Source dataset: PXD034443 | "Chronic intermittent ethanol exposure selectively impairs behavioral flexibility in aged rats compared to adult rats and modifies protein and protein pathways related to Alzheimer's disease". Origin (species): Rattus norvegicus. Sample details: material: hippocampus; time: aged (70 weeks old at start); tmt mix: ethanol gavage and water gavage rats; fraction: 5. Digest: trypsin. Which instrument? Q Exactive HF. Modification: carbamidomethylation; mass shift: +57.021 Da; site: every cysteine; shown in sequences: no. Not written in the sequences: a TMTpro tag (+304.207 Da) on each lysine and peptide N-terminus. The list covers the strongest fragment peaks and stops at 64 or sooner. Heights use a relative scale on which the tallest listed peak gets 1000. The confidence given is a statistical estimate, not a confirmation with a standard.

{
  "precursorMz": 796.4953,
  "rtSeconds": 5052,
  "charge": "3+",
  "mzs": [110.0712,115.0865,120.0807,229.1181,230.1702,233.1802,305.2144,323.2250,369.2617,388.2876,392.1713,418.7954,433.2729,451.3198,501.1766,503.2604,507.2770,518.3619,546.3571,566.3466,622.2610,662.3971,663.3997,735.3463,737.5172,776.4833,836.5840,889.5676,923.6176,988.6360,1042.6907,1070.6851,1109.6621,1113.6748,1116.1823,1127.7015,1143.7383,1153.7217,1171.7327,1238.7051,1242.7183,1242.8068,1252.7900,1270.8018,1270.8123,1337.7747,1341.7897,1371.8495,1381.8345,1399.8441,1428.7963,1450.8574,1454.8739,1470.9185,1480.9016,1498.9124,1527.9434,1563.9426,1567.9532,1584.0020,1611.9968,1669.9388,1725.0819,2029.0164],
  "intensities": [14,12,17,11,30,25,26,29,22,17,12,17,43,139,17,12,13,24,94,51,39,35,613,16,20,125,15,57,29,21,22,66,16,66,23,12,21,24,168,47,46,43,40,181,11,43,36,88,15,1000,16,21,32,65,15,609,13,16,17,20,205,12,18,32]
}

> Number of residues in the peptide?
13 residues.

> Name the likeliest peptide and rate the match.
KVSFTVEVLLPDK (99%)

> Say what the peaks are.
120.0807: immonium F
229.1181: internal VE
305.2144: tag ion
369.2617: b1++
418.7954: b2++
451.3198: y1
566.3466: y2
663.3997: y3
737.5172: b1
776.4833: y4
836.5840: b2
889.5676: y5
923.6176: b3
988.6360: y6
1042.6907: a4
1070.6851: b4
1143.7383: a5
1153.7217: b5-H2O
1171.7327: b5
1242.8068: a6
1252.7900: b6-H2O
1270.8018: b6
1371.8495: a7
1381.8345: b7-H2O
1399.8441: b7
1470.9185: a8
1480.9016: b8-H2O
1498.9124: b8
1584.0020: a9
1611.9968: b9
1725.0819: b10